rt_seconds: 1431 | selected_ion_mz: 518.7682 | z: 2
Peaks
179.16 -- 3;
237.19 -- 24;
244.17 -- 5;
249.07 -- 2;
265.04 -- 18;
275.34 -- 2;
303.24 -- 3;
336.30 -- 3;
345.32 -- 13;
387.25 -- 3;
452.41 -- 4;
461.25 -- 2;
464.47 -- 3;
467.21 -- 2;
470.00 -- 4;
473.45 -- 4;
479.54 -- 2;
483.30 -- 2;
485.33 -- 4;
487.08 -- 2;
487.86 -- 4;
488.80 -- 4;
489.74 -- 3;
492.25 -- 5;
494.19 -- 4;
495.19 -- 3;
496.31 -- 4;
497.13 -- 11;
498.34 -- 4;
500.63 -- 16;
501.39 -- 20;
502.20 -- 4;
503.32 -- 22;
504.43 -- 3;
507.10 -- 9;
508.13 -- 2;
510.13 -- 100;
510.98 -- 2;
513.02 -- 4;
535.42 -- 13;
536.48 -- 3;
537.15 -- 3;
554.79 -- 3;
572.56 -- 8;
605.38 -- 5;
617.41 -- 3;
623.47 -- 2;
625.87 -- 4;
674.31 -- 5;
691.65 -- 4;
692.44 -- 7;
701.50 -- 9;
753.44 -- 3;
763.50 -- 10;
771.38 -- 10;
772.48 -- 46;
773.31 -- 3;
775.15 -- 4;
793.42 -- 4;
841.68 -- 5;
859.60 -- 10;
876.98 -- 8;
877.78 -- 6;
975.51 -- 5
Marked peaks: y2 = 244.17; y3 = 345.32; y5 = 501.39; y6 = 572.56; y7 = 701.50; y8 = 772.48; b2 = 265.04; b3 = 336.30; b7 = 692.44; b8 = 793.42; y5-H2O = 483.30; b7-H2O = 674.31; a2 = 237.19; p-H2O++ = 510.13; y5 M+1 = 502.20; y8 M+1 = 773.31
Top hit: TYAEAGVTPK - very high, 99%
Modifications: none
Theoretical neutral mass: 1035.5237 Da
Mass error: -1.8 ppm
Share of listed intensity explained: 53%
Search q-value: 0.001
From protein: Ribokinase (rbsK1, Q1MFN8)
Location: 74-83
Measured neutral mass: 1035.522 Da
Order not shown by the fragments: T1-Y2, G6-V7, P9-K10

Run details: Sample from Rhizobium johnstonii 3841. Bacteroids (Percoll-purified from pea nodules) mixed 1:1 by protein with 15N-labelled AMS-succinate cultures; methanol-chloroform precipitation, SDS-PAGE, 12-15 gel slices, in-gel trypsin digestion; nanoAcquity C18 nanoLC, LTQ-Orbitrap, top-5 CID data-dependent. Sample details: strain: 3841; material: bacterial cells (nodule bacteroids mixed with free-living cells); mix: unlabelled pea nodule bacteroids vs 15N-labelled free-living cells (AMS with succinate). The protease here was trypsin. Peptides were fragmented with CID and the spectra were recorded on LTQ Orbitrap. Low-resolution MS/MS; allow 0.5 m/z on fragment masses.